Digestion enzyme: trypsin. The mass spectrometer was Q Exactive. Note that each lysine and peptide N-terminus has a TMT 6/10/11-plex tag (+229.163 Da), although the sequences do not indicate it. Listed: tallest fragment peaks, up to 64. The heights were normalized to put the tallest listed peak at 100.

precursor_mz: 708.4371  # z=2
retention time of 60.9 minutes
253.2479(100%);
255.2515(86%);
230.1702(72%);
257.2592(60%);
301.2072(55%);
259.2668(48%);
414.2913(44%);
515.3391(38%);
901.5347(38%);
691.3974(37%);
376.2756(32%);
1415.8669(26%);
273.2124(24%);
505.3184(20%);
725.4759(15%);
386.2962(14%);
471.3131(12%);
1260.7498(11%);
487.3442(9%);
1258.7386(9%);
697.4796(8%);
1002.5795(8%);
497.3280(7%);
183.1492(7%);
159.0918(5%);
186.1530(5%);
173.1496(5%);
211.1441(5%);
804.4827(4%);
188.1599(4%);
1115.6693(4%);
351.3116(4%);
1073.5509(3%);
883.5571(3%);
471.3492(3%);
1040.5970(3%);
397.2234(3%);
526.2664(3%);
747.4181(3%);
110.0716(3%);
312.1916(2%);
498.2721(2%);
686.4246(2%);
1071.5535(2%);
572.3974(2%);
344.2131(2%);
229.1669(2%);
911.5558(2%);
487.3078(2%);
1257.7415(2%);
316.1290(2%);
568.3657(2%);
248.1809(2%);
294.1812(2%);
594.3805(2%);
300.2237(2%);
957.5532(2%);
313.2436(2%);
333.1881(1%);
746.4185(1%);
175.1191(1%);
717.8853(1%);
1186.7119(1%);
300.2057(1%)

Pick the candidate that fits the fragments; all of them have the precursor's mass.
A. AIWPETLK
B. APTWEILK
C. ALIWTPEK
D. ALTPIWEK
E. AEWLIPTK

Pick D, ALTPIWEK. Compare the matched b and y ions: 6 for A, 4 for B, 8 for C, 13 for D and 4 for E.

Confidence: 0.99
Peak assignments: 376.28 (y1) | 505.32 (y2) | 691.40 (y3) | 804.48 (y4) | 901.53 (y5) | 1002.58 (y6) | 1115.67 (y7) | 301.21 (b1) | 414.29 (b2) | 515.34 (b3) | 725.48 (b5) | 911.56 (b6) | 1040.60 (b7) | 487.31 (y2-H2O) | 497.33 (b3-H2O) | 594.38 (b4-H2O) | 273.21 (a1) | 386.30 (a2) | 487.34 (a3) | 697.48 (a5) | 883.56 (a6) | 1415.87 (precursor) | 183.15 (int PI-CO) | 211.14 (int PI) | 294.18 (int LTP-H2O) | 312.19 (int LTP) | 316.13 (int WE) | 397.22 (int PIW) | 498.27 (int TPIW) | 526.27 (int PIWE) | 159.09 (W immonium) | 230.17 (intact tag)